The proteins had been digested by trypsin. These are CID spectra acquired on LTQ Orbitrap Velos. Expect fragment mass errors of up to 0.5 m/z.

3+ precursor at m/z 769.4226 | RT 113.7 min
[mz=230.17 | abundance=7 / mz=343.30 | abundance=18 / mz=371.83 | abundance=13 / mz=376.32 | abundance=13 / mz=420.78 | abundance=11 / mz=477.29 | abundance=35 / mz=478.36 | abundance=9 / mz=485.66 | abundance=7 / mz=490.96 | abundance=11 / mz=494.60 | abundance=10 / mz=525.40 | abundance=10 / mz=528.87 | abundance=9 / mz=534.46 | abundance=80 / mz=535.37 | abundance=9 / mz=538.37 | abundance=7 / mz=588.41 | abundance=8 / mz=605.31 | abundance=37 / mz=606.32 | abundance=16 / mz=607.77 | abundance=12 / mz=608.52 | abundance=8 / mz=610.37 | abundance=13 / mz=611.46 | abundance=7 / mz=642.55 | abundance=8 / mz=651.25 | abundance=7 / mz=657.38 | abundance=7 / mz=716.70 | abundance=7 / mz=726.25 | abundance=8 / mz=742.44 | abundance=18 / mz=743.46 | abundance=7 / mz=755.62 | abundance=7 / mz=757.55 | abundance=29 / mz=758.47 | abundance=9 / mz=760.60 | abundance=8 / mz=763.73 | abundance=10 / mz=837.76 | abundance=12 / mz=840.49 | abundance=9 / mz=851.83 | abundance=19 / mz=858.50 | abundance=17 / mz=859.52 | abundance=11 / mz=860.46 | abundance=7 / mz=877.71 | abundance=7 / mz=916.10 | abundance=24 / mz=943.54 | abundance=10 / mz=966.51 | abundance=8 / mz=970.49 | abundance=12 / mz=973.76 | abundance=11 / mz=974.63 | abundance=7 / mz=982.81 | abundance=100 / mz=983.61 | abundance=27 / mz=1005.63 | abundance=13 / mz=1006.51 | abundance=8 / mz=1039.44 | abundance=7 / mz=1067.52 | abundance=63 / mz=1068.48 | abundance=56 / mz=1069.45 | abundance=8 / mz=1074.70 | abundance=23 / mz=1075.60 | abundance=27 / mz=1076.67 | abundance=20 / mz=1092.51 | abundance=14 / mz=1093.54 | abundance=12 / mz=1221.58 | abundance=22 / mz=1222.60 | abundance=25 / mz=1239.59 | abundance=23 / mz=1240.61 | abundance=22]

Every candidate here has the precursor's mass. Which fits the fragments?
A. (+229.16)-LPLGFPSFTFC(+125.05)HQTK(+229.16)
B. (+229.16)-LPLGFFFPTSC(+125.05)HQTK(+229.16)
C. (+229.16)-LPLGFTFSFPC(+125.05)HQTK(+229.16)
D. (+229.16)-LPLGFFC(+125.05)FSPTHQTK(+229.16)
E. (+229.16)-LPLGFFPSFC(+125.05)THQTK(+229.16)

C = (+229.16)-LPLGFTFSFPC(+125.05)HQTK(+229.16).

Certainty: very strong
Annotated peaks: b1 (343.30), y4^2 (371.83), y1 (376.32), y2 (477.29), y2 M+1 (478.36), y5^2 (485.66), a3 (525.40), y6^2 (534.46), y3 (605.31), y3 M+1 (606.32), y7^2 (607.77), b4 (610.37), y8^2 (651.25), y4 (742.44), y4 M+1 (743.46), b5 (757.55), b5 M+1 (758.47), precursor-H2O^3 (763.73), b12^2 (851.83), b6 (858.50), b6 M+1 (859.52), y12^2 (877.71), y5 (970.49), y14^2 (982.81), b7 (1005.63), b7 M+1 (1006.51), y6 (1067.52), b8 (1092.51), b8 M+1 (1093.54), b9 (1239.59), b9 M+1 (1240.61)